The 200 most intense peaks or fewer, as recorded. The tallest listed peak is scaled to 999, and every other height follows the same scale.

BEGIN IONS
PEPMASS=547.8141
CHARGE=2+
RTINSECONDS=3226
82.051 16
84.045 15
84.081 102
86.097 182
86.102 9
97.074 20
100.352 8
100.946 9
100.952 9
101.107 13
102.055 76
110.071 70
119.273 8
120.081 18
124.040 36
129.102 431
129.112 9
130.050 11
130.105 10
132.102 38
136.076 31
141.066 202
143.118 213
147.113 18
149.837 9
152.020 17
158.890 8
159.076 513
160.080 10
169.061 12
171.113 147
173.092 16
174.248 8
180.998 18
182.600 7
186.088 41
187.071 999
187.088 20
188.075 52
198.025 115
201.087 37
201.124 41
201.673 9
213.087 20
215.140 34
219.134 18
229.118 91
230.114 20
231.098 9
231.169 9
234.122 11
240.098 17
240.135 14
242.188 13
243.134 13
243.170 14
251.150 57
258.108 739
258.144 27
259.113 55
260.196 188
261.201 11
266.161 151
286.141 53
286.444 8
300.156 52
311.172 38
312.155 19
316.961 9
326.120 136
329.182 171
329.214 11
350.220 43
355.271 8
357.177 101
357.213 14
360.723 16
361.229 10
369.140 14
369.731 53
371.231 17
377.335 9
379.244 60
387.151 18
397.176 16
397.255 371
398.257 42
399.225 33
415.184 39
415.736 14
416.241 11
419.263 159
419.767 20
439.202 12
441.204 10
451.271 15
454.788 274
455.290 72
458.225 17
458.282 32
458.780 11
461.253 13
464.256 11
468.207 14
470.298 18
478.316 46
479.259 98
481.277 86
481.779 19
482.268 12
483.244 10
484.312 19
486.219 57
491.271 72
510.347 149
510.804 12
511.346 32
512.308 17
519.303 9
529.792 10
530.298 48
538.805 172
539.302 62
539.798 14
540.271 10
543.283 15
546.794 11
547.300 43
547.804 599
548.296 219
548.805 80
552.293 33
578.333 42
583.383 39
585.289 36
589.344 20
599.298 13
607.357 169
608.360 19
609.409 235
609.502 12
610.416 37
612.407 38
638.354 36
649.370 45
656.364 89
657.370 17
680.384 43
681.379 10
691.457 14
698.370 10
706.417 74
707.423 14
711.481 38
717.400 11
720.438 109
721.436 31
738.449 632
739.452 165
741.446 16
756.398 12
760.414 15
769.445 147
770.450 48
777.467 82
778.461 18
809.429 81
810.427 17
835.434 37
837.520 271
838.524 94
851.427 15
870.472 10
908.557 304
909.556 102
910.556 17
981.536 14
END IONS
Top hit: GEAVEVIHKL (confidence 99%)
Mods: none
Calculated monoisotopic mass: 1093.6132 Da
Share of listed intensity explained: 65%
Backbone bonds with an ion: 9 of 9
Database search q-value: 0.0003
Precursor neutral mass: 1093.614 Da
Residues whose order the peaks leave open: none
Identified fragments: imm. E-H2O 84.045; imm. K-NH3 84.081; imm. L/I 86.097; imm. K 101.107; imm. E 102.055; imm. H 110.071; y1 132.102; internal-AV-CO 143.118; a2 159.076; a2 M+1 160.080; b2-H2O 169.061; internal-AV 171.113; internal-EA-CO 173.092; b2 187.071; b2 M+1 188.075; internal-EA 201.087; internal-VE-CO 201.124; internal-VE 229.118; a3 230.114; b3-H2O 240.098; y2-H2O 242.188; y2-NH3 243.170; internal-IH 251.150; b3 258.108; b3 M+1 259.113; y2 260.196; y2 M+1 261.201; internal-HK 266.161; internal-EAV 300.156; a4 329.182; internal-VIH 350.220; b4 357.177; y6-H2O^2 360.723; y6^2 369.731; y3-H2O 379.244; y3 397.255; y3 M+1 398.257; internal-AVEV 399.225; y7^2 419.263; y7^2 M+1 419.767; y8^2 454.788; y8^2 M+1 455.290; a5 458.225; b5-H2O 468.207; internal-VIHK 478.316; internal-EVIH 479.259; b9^2 482.268; b5 486.219; y4 510.347; y4 M+1 511.346; y9^2 519.303; p-H2O^2 538.805; p-H2O^2 M+1 539.302; b6 585.289; y5 609.409; y5 M+1 610.416; b7 698.370; y6-H2O 720.438; y6-H2O M+1 721.436; y6 738.449; y6 M+1 739.452; b8 835.434; y7 837.520; y7 M+1 838.524; y8 908.557; y8 M+1 909.556; y8 M+2 910.556

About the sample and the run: The biological source of the sample is Homo sapiens. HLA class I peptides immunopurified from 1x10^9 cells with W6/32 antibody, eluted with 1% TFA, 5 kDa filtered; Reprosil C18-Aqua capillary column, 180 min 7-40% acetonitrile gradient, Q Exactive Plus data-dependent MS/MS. A protease was not used on the sample before the peptides were measured. MS2 fragmentation method: HCD.